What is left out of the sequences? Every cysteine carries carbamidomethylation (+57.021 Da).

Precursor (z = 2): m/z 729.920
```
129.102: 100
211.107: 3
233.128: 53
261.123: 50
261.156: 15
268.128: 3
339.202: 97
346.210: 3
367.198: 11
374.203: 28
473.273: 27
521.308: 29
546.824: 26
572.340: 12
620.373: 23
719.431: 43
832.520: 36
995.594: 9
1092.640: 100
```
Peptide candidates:
1. (pyro)-QVGVPYIVVFLNK (99%)
Chemical formula: C72H111N15O17; Monoisotopic mass: 1457.8282 Da; Explained intensity: 100%; Backbone bonds with an ion: 9 of 12; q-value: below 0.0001; Neutral mass: 1457.825 Da
Fragment matches:
129.10 → y_1-H2O
211.11 → b_2
233.13 → int(PY-CO)
261.12 → int(PY)
261.16 → y_2
268.13 → b_3
339.20 → a_4
346.21 → int(VVF)
367.20 → b_4
374.20 → int(PYI)
473.27 → int(VPYI)
521.31 → y_4
546.82 → y_9++
572.34 → int(PYIVV)
620.37 → y_5
719.43 → y_6
832.52 → y_7
995.59 → y_8
1092.64 → y_9

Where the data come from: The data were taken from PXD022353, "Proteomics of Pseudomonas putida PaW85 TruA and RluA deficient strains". Organism of origin: Pseudomonas putida KT2440. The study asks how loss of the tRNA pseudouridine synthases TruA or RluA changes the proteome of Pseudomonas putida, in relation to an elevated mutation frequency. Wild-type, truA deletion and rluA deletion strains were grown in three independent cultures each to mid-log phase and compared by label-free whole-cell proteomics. Sample details: strain: PaW85 (KT2440 isogenic); material: whole cells; genotype: rluA deletion; medium: M9 glucose + casamino acids; time: mid-log phase. Proteins were proteolysed with trypsin. Spectra were acquired on LTQ Orbitrap XL.